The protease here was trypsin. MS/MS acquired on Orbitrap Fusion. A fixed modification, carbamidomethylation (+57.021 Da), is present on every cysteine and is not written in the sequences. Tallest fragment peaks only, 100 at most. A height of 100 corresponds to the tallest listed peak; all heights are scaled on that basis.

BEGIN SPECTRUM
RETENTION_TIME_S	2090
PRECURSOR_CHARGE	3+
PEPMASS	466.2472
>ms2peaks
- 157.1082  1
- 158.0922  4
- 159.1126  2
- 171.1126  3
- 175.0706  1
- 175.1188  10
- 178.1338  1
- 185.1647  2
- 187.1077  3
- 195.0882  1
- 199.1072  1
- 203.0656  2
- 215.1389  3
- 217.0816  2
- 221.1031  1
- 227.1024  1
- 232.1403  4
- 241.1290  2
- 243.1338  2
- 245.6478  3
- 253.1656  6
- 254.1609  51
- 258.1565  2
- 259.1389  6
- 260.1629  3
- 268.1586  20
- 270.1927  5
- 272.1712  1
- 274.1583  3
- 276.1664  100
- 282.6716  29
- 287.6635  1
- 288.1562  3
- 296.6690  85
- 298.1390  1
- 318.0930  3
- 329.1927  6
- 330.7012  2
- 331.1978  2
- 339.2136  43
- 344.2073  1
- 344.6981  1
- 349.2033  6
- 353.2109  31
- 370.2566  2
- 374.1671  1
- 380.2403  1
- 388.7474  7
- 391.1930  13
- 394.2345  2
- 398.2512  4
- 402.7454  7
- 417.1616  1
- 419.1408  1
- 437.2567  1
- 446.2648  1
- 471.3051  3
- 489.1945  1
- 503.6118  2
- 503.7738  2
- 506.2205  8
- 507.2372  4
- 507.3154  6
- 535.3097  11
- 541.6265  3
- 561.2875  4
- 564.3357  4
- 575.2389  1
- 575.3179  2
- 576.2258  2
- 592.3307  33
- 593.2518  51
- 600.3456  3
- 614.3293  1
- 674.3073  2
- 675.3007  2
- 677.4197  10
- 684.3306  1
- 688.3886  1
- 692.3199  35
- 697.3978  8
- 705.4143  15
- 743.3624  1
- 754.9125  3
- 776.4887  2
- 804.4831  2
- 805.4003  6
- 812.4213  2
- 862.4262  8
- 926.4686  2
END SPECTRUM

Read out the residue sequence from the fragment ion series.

The precursor at m/z 466.2472, charge 3+, has a neutral mass of 1395.720 Da.

Take water plus a proton (19.018) as the start and read the y series from the C-terminus:
y1 175.1188: +156.1010 = R
y2 276.1664: +101.0476 = T
y3 391.1930: +115.0266 = D
y4 506.2205: +115.0275 = D
y5 593.2518: +87.0313 = S
y6 692.3199: +99.0681 = V
y7 805.4003: +113.0804 = L/I
y8 862.4262: +57.0259 = G
Going from the last y ion to the whole peptide (MH+): 534.30 = a gap (residues unknown)

b ladder, starting at 1.007 for a proton, read from the N-terminus:
b2 270.1927: +269.1854 = possibly L/I + R (order not shown)
b3 398.2512: +128.0585 = Q
b4 535.3097: +137.0585 = H
b5 592.3307: +57.0210 = G
b6 705.4143: +113.0836 = L/I
b7 804.4831: +99.0688 = V

These singly charged ions give only part of the sequence: <269.1854>QHGLVSDDTR. Each L may be isoleucine.

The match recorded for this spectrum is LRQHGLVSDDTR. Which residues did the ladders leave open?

LR weighs 269.185, for the gap of 269.1854.
The whole peptide comes to 1395.722 Da, against 1395.720 measured.

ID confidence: confident
Peak identities: y1-H2O = 157.1082, y1-NH3 = 158.0922, internal VS-CO = 159.1126, internal GL = 171.1126, internal SD-CO = 175.0706, y1 = 175.1188, internal VS = 187.1077, internal HG = 195.0882, internal SD = 203.0656, internal DT = 217.0816, b2-NH3 = 253.1656, y2-H2O = 258.1565, y2-NH3 = 259.1389, b4²⁺ = 268.1586, b2 = 270.1927, y2 = 276.1664, b5-H2O²⁺ = 287.6635, b5-NH3²⁺ = 288.1562, b5²⁺ = 296.6690, internal SDD = 318.0930, b6-H2O²⁺ = 344.2073, b6-NH3²⁺ = 344.6981, b6²⁺ = 353.2109, a3 = 370.2566, y3-NH3 = 374.1671, b3-H2O = 380.2403, y3 = 391.1930, b7-NH3²⁺ = 394.2345, b3 = 398.2512, b7²⁺ = 402.7454, internal VSDD = 417.1616, internal SDDT = 419.1408, b8-H2O²⁺ = 437.2567, b8²⁺ = 446.2648, y4-NH3 = 489.1945, b9²⁺ = 503.7738, y4 = 506.2205, a4 = 507.3154, b4 = 535.3097, b10²⁺ = 561.2875, a5 = 564.3357, y5-H2O = 575.2389, y5-NH3 = 576.2258, b5 = 592.3307, y5 = 593.2518, y6-H2O = 674.3073, a6 = 677.4197, b6-NH3 = 688.3886, y6 = 692.3199, b6 = 705.4143, a7 = 776.4887, b7 = 804.4831, y7 = 805.4003, y8 = 862.4262